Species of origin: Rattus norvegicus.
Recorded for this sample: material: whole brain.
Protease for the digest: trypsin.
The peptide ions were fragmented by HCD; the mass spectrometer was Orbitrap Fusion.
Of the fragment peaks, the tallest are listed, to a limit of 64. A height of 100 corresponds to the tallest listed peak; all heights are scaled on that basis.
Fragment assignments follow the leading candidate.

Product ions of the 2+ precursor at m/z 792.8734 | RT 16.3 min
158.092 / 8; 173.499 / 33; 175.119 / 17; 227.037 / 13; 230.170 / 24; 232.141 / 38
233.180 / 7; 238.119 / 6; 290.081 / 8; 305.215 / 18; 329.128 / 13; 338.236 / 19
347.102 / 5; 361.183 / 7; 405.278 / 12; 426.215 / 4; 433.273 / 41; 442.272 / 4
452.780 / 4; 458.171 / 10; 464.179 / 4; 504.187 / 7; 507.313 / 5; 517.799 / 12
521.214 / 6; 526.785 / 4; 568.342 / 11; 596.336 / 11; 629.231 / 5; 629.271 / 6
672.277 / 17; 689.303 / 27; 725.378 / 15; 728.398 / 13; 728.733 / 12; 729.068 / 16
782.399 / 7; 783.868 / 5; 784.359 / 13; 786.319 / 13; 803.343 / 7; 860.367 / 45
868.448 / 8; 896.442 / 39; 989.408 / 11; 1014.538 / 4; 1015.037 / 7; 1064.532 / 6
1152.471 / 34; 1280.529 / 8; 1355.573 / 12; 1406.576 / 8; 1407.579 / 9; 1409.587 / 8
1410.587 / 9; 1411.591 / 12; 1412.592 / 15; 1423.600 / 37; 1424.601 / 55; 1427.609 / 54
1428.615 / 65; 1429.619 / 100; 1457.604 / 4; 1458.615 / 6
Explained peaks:
  158.092 y1-NH3
  175.119 y1
  232.141 y2
  305.215 intact tag
  329.128 int PAC[+57.0215]
  347.102 int C[+57.0215]EG
  361.183 y3
  405.278 a1
  433.273 b1
  458.171 int PAC[+57.0215]E
  464.179 int YEGN
  504.187 y4-NH3
  521.214 y4
  568.342 a2
  596.336 b2
  672.277 y6-NH3
  689.303 y6
  725.378 b3
  782.399 b4
  783.868 parent-H2O++
  784.359 parent-NH3++
  786.319 y7-NH3
  803.343 y7
  860.367 y8
  868.448 a5
  896.442 b5
  989.408 y9
  1064.532 b7
  1152.471 y10
Best match: [+304.2071]-QYEGNPAC[+57.0215]EGR
Certainty: confident, 99%
Other contenders: n/a
PTMs: a TMTpro tag on the N-terminus and carbamidomethylation on C8; Theoretical neutral mass: 1583.7323 Da; Error: -0.0 ppm; Bond coverage: 9 of 10; Neutral mass: 1583.732 Da; Order taken from the database: P6-A7